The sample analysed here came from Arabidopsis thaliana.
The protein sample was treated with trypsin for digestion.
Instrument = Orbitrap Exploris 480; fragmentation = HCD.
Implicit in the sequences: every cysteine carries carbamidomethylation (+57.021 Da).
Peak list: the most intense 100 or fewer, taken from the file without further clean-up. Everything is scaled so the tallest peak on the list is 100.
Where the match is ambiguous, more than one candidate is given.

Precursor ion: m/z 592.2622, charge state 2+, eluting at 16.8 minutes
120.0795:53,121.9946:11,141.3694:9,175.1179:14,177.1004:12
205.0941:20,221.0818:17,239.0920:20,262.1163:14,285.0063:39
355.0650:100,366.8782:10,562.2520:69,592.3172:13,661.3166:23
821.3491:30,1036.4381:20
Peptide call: FGGTCVGNSER [99%]
Molecular formula: C47H74N16O18S
Mass error: +0.9 ppm
Share of listed intensity explained: 54%
Observed mass: 1182.510 Da
Order not shown by the fragments: G7-E10
Marked peaks: 120.0795: Imm-F, 175.1179: y1, 177.1004: a2, 205.0941: b2, 262.1163: b3, 562.2520: y5, 661.3166: y6, 821.3491: y7, 1036.4381: y10